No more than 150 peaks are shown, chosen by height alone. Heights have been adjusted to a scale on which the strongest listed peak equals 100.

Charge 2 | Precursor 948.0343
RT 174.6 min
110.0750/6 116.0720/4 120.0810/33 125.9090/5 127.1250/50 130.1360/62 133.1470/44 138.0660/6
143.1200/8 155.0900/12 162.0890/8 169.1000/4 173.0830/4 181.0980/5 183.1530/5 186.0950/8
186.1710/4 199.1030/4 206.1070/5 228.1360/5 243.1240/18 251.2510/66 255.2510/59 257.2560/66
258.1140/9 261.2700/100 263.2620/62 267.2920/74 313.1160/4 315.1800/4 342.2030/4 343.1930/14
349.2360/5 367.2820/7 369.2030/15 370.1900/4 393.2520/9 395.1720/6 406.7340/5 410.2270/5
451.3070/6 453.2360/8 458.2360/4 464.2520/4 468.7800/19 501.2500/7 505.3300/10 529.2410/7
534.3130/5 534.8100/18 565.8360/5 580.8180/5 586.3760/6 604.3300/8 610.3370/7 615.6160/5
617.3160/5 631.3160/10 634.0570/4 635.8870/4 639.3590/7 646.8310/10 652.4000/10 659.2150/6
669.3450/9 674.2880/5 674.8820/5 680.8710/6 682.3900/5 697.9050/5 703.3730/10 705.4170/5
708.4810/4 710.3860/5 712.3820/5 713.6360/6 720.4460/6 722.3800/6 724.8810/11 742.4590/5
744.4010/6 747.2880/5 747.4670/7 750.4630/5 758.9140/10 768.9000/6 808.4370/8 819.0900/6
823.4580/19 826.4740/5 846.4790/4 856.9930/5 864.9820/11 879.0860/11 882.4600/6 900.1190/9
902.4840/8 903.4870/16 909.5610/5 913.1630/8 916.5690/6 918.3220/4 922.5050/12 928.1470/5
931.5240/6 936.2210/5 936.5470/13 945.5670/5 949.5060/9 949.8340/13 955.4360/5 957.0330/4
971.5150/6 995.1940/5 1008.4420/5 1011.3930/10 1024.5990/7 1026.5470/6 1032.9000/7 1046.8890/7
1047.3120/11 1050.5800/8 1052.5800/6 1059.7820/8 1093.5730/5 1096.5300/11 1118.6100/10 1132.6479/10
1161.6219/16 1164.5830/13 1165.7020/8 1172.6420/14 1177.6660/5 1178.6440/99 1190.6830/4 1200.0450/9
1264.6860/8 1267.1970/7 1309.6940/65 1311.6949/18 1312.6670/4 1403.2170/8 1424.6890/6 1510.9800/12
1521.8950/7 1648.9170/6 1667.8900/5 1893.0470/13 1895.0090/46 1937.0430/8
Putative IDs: {"[TMTpro]-TVFNGLNQMIVIEL": "near certain"}
Molecular formula: C80[13C]7H144N18[15N]2O24S
Monoisotopic mass: 1894.0559 Da
Precursor mass error: -1.0 ppm
Bond coverage: 7 of 13
Cleavage: one end was not made by the enzyme
Stretches of unproven order: T1-V2, N4-G5, I10-L14
Assigned peaks:
- 120.08: imm F
- 127.13: reporter
- 130.14: reporter
- 133.15: reporter
- 505.33: b2
- 586.38: y5
- 652.40: b3
- 823.46: b5
- 936.55: b6
- 1050.58: b7
- 1161.62: b8-NH3
- 1178.64: b8
- 1309.69: b9

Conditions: In terms of species, the sample is from Cricetulus griseus. Proteolytic enzyme: trypsin. The peptides were measured on timsTOF Pro.